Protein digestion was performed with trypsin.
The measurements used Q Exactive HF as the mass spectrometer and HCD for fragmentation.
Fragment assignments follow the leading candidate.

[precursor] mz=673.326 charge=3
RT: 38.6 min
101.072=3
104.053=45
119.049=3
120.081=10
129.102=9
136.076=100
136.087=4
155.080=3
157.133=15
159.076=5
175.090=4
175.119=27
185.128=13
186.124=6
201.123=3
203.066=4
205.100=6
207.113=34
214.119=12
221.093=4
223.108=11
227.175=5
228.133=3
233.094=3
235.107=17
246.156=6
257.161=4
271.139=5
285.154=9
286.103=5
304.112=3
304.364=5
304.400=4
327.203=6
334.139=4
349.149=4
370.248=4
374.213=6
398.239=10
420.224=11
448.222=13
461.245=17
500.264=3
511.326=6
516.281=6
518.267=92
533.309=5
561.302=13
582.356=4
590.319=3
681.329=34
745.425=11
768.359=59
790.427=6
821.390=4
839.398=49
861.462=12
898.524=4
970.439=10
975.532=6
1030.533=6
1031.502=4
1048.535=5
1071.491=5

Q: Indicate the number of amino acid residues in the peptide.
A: Peptide length = 20 residues.

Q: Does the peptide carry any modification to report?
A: Yes. To report: oxidation on M12.

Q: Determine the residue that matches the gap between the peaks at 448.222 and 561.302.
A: A gap of 113.080 fits leucine or isoleucine (L/I), residue mass 113.084.

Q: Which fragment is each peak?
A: y1 +R = 175.119 | y2 +A = 246.156 | y3 +Q = 374.213 | y4 +S = 461.245 | y5 +G = 518.267 | y6 +Y = 681.329 | y7 +S = 768.359 | y8 +A = 839.398 | b2 +YA = 235.107 | b4 +GG = 349.149 | b5 +V = 448.222 | b6 +L = 561.302 | b8 +LA = 745.425 | y8-H2O = 821.390 | a2 = 207.113 | a5 = 420.224 | a6 = 533.309 | int LA-CO = 157.133 | int AS = 159.076 | int LA = 185.128 | int GGV = 214.119 | int YG = 221.093 | int LL = 227.175 | int AGGV = 285.154 | int GGVL = 327.203 | imm Q = 101.072 | imm M = 104.053 | imm Y = 136.076

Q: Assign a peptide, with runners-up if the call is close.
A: YAGGVLLAADTM[Oxidation]ASYGSQAR
Certainty: 99%